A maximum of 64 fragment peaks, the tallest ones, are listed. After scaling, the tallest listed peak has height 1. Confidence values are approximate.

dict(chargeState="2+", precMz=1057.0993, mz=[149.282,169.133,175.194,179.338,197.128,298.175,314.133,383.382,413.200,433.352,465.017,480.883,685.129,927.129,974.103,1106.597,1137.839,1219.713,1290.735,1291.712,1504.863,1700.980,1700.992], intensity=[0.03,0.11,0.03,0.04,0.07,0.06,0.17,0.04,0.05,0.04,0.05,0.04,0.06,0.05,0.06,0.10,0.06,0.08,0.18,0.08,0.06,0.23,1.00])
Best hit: TDPVPVTIALDSLSW[+3.9949]LLLR
Estimated confidence: very weak
Peaks accounted for: int(PV-CO) at 169.133, int(PV) at 197.128, int(PVT) at 298.175, b3 at 314.133, b4 at 413.200, y10 at 1219.713, y11 at 1290.735, y13 at 1504.863, y15 at 1700.992

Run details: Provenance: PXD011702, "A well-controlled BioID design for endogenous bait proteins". Species of origin: Homo sapiens. Recorded for this sample: strain: HCT116; material: cells; treatment: doxorubicin and biotin; dose: doxorubicin 1 µM; biotin 50 µM; time: 24 h; medium: McCoy's 5A with dialyzed FBS; extract: streptavidin enrichment of biotinylated proteins. Digestion of the proteins employed trypsin. Run on Q Exactive. Peaks come from MaxQuant's processed lists, in which most multiply charged fragments are given as 1+.